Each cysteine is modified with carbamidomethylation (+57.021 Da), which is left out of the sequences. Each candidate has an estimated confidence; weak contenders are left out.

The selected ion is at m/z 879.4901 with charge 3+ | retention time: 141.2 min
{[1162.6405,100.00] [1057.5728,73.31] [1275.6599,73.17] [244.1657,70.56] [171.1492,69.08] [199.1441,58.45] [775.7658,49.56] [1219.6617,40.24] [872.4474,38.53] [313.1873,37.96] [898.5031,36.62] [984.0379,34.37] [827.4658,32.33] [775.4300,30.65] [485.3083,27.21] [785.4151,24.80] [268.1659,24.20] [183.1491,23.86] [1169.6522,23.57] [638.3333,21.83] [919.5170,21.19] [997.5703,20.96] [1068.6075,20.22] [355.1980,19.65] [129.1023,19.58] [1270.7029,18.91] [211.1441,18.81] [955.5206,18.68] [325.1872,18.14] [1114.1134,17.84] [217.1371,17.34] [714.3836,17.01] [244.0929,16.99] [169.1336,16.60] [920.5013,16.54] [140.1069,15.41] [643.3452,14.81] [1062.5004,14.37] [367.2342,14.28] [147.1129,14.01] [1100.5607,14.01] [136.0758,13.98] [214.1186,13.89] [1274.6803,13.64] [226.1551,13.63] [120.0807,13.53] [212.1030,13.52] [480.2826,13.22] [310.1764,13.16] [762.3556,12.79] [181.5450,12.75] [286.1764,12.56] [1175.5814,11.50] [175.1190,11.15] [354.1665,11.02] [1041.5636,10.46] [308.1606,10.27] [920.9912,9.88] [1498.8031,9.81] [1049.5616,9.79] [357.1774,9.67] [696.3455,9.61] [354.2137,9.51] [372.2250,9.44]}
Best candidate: VVNPLFEK[+56.0262]RPK[+56.0262]NFGIGQDIQPK (high)
Mods: propionylation on K8 and propionylation on K11
Molecular formula: C122H194N32O33
Calculated mass: 2635.4486 Da
Precursor error: -0.1 ppm
Explained intensity: 61%
Bonds covered: 13 of 21
From protein: Large ribosomal subunit protein eL8 (RPL7A, P62424)
Organism: Homo sapiens
Observed mass: 2635.448 Da
Matched peaks:
{[1162.6405,100.00] [y19 2+] [1057.5728,73.31] [y17 2+] [1275.6599,73.17] [none] [244.1657,70.56] [y2] [171.1492,69.08] [a2] [199.1441,58.45] [b2] [775.7658,49.56] [y19 3+ 13C] [1219.6617,40.24] [y20 2+] [872.4474,38.53] [none] [313.1873,37.96] [b3] [898.5031,36.62] [y8] [984.0379,34.37] [y16 2+] [827.4658,32.33] [none] [775.4300,30.65] [y19 3+] [485.3083,27.21] [y4] [785.4151,24.80] [y7] [268.1659,24.20] [none] [183.1491,23.86] [int. PL-CO] [1169.6522,23.57] [none] [638.3333,21.83] [none] [919.5170,21.19] [y15 2+] [997.5703,20.96] [none] [1068.6075,20.22] [none] [355.1980,19.65] [y3-NH3] [129.1023,19.58] [y1-H2O] [1270.7029,18.91] [none] [211.1441,18.81] [int. PL] [955.5206,18.68] [y9] [325.1872,18.14] [int. NPL] [1114.1134,17.84] [y18 2+] [217.1371,17.34] [none] [714.3836,17.01] [none] [244.0929,16.99] [int. QD] [169.1336,16.60] [none] [920.5013,16.54] [none] [140.1069,15.41] [none] [643.3452,14.81] [none] [1062.5004,14.37] [none] [367.2342,14.28] [none] [147.1129,14.01] [y1] [1100.5607,14.01] [none] [136.0758,13.98] [none] [214.1186,13.89] [int. VN] [1274.6803,13.64] [none] [226.1551,13.63] [y2-H2O] [120.0807,13.53] [F immonium] [212.1030,13.52] [int. NP] [480.2826,13.22] [none] [310.1764,13.16] [none] [762.3556,12.79] [none] [181.5450,12.75] [none] [286.1764,12.56] [none] [1175.5814,11.50] [none] [175.1190,11.15] [none] [354.1665,11.02] [none] [1041.5636,10.46] [none] [308.1606,10.27] [none] [920.9912,9.88] [none] [1498.8031,9.81] [none] [1049.5616,9.79] [none] [357.1774,9.67] [int. QDI] [696.3455,9.61] [none] [354.2137,9.51] [y3-H2O] [372.2250,9.44] [y3]}

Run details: Species in the dataset: Escherichia coli and Homo sapiens. Conditions of this sample: strain: A549; material: cells; treatment: 4% formaldehyde fixation; dose: 1 mM labeling reagent; time: 30 min labeling; medium: Ham's F-12K with 10% FBS. Proteins were proteolysed with trypsin. Fragment spectra were generated by HCD and measured on Orbitrap Eclipse.